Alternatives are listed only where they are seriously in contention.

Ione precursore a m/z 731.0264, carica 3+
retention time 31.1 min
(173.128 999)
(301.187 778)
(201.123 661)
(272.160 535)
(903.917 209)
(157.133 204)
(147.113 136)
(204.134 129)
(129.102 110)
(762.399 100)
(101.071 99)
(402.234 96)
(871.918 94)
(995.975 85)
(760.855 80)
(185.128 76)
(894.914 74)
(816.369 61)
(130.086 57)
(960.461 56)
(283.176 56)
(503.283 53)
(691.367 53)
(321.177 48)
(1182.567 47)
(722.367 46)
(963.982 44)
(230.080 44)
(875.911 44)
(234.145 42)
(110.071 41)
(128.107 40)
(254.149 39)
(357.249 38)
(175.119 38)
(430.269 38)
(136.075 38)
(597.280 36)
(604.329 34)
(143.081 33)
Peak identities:
101.071: immonium Q
110.071: immonium H
129.102: y1-H2O
130.086: y1-NH3
147.113: y1
157.133: int AI-CO
173.128: a2
185.128: int AI
201.123: b2
204.134: y2
254.149: b3-H2O
272.160: b3
283.176: y3-H2O
301.187: y3
402.234: y4
503.283: y5
604.329: y6
691.367: y7
760.855: y16^2
762.399: y8
816.369: y17-NH3^2
871.918: y19-CH4SO^2
894.914: y19-H2O^2
903.917: y19^2
960.461: y20^2
963.982: y21-CH4SO^2
995.975: y21^2
1182.567: y12
Best candidate: TVAIGTQGSGHSM[Oxidation]SVASTTTPGK
ID confidence: firm, 99%
Calculated mass: 2190.0587 Da | Intensity explained: 91% | Backbone bonds with an ion: 13 of 22 | Source protein: Lysine-specific demethylase 5 (Kdm5, Q9VMJ7) | Residues: 1808-1830 | Taxon: Drosophila melanogaster | Stretches of unproven order: T1-V2, G5-Q7, G8-H11, S12-V15

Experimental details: The sample was taken from Drosophila melanogaster. The sample was digested using trypsin. These are HCD spectra acquired on Q Exactive.